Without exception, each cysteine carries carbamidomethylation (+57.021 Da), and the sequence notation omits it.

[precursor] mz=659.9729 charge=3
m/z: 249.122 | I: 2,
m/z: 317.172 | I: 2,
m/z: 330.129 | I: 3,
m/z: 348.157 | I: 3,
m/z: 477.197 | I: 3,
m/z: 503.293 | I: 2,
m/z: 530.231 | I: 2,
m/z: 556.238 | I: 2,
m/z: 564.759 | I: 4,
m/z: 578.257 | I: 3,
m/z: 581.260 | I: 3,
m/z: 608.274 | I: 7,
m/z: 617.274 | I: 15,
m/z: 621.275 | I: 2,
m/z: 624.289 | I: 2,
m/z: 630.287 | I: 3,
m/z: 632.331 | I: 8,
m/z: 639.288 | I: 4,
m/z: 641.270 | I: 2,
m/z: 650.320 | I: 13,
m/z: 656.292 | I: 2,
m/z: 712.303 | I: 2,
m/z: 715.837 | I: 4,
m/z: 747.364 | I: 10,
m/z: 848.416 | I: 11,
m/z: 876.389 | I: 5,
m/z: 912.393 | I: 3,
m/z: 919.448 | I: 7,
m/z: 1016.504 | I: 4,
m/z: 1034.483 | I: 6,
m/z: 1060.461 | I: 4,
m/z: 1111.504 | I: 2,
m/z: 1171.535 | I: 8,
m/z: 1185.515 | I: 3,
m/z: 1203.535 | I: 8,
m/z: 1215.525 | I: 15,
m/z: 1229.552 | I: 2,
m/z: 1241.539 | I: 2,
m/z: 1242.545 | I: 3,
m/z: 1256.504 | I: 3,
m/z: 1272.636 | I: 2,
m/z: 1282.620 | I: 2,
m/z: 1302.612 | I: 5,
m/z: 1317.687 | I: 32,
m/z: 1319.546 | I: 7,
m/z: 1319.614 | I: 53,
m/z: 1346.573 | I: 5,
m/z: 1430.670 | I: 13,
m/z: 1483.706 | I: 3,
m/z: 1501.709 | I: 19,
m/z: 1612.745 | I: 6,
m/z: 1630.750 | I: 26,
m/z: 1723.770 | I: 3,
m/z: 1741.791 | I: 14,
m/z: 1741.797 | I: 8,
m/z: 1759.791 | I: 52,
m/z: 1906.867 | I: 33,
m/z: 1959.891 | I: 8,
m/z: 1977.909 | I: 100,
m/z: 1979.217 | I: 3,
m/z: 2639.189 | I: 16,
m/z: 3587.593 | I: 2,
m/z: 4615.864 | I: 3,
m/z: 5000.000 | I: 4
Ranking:
1) AFEEAMKHDATDEEAKR, confident, 99%
PTMs: none | Elemental formula: C82H128N24O31S | Precursor error: +3.6 ppm | Explained intensity: 58% | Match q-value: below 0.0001 | Measured neutral mass: 1976.897 Da
Annotated peaks: 330.129 internal EEA; 348.157 b3; 477.197 b4; 503.293 y4; 530.231 b9++; 632.331 y5; 650.320 y11++; 715.837 y12++; 747.364 y6; 848.416 y7; 919.448 y8; 1034.483 y9; 1171.535 y10; 1346.573 b12; 1430.670 y12; 1483.706 y13-H2O; 1501.709 y13; 1612.745 y14-H2O; 1630.750 y14; 1741.791 y15-H2O; 1759.791 y15; 1906.867 y16; 1977.909 parent

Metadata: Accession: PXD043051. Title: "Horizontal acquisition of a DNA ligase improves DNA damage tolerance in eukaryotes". Organism of origin: Adineta vaga. Recorded for this sample: material: whole animal soluble protein extract. Digested with trypsin. Acquired on timsTOF Pro.